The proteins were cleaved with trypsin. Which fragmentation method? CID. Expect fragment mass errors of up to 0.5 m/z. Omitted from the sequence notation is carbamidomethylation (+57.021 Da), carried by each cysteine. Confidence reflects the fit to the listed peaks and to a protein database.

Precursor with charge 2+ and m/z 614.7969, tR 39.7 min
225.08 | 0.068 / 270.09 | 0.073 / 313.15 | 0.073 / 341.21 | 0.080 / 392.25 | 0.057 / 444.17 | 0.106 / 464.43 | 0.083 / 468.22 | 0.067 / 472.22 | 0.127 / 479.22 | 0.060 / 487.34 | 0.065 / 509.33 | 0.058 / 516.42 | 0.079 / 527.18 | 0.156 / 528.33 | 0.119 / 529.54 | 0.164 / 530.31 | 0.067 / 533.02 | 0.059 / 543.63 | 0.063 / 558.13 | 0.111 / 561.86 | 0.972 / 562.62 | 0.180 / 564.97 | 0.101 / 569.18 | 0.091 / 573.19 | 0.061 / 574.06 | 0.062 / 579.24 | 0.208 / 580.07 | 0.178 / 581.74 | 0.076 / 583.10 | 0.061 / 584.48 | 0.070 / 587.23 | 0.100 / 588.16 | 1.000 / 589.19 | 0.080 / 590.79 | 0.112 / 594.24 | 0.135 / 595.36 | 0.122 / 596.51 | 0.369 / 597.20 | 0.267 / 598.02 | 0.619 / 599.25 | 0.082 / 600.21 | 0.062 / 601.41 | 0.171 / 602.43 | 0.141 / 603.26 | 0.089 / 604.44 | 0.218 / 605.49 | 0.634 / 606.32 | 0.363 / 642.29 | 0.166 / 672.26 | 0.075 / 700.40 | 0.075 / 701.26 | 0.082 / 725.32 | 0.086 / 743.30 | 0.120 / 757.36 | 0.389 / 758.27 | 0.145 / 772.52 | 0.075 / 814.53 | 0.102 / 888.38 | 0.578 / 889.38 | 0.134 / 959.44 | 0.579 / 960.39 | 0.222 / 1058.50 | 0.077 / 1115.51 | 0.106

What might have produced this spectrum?
IGVAMDYSASSK
ID confidence: secure

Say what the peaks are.
ion	m/z
b3	270.09
b4	341.21
y4	392.25
a5	444.17
b5	472.22
y5	479.22
b6-H2O	569.18
b6	587.23
precursor-H2O++	605.49
y6	642.29
y7	757.36
y7 iso1	758.27
y8	888.38
y8 iso1	889.38
y9	959.44
y9 iso1	960.39
y10	1058.50
y11	1115.51

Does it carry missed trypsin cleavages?
Zero missed sites.

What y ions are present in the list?
y4, y5, y6, y7, y8, y9, y10 and y11.

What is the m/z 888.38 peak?
m/z 888.38 represents y8, namely the last 8 residues (MDYSASSK), charge 1+.

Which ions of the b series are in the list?
b3, b4, b5 and b6.